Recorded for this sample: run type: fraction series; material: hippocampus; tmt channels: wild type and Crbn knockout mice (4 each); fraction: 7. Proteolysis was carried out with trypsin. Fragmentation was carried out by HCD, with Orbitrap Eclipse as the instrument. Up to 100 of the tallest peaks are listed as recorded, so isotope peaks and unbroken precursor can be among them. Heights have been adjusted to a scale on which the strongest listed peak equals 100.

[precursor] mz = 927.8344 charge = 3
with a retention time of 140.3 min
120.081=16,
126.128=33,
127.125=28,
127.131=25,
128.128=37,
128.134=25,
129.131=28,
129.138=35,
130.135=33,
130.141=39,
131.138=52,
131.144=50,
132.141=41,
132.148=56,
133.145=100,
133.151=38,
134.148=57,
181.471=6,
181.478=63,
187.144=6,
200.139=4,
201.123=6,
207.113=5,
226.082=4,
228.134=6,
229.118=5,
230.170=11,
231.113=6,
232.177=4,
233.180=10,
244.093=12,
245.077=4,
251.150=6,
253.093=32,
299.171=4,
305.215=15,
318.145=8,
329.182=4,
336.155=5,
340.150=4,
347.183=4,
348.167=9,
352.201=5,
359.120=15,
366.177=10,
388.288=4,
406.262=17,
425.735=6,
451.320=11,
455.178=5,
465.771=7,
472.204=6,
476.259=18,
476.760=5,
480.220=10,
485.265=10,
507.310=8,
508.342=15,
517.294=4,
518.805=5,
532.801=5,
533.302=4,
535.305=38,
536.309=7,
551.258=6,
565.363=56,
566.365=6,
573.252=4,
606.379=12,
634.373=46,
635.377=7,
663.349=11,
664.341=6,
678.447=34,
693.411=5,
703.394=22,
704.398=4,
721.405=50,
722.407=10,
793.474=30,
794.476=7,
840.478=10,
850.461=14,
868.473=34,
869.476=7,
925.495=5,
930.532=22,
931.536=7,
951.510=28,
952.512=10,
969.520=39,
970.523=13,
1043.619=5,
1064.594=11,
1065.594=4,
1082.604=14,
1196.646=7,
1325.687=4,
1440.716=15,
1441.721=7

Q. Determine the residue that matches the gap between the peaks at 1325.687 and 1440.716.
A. Observed difference: 115.029. Matching residue: aspartate (D). Residue mass: 115.027.

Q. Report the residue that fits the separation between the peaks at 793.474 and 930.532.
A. The match is histidine (H): gap 137.058, residue mass 137.059.

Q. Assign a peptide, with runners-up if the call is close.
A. (+304.21)-TEVSFTLNEDLANIHDIGGK(+304.21) [99%]

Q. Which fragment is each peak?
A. y1 at 451.320, y2 at 508.342, y3 at 565.363, y4 at 678.447, y5 at 793.474, y6 at 930.532, y6^2 at 465.771, y7 at 1043.619, b1 at 406.262, b2 at 535.305, b3 at 634.373, b4 at 721.405, b5 at 868.473, b6 at 969.520, b7 at 1082.604, b8 at 1196.646, b9 at 1325.687, b10 at 1440.716, b2-18 at 517.294, b4-18 at 703.394, b6-18 at 951.510, b7-18 at 1064.594, a2 at 507.310, a3 at 606.379, a4 at 693.411, a5 at 840.478, int(LN-28) at 200.139, int(EV-28) at 201.123, int(NE-18) at 226.082, int(LN) at 228.134, int(EV) at 229.118, int(NE) at 244.093, int(ED) at 245.077, int(IH) at 251.150, int(HD) at 253.093, int(LAN) at 299.171, int(SFT-18) at 318.145, int(TLN) at 329.182, int(SFT) at 336.155, int(NED) at 359.120, int(IHD) at 366.177, int(LNED) at 472.204, int(NIHD) at 480.220, imm. F at 120.081, intact tag at 305.215, reporter ion at 126.128, reporter ion at 127.125, reporter ion at 127.131, reporter ion at 128.128, reporter ion at 128.134, reporter ion at 129.131, reporter ion at 129.138, reporter ion at 130.135, reporter ion at 130.141, reporter ion at 131.138, reporter ion at 131.144, reporter ion at 132.141, reporter ion at 132.148, reporter ion at 133.145, reporter ion at 133.151, reporter ion at 134.148, b2 13C at 536.309, y3 13C at 566.365, b3 13C at 635.377, b4-18 13C at 704.398, b4 13C at 722.407, y5 13C at 794.476, b5 13C at 869.476, y6 13C at 931.536, b6-18 13C at 952.512, b6 13C at 970.523, b7-18 13C at 1065.594, b10 13C at 1441.721

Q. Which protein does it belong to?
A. General transcription factor IIF subunit 2 (GTF2F2, P13984, Homo sapiens), residues 52 to 71 (other genes whose proteins hold it: 1).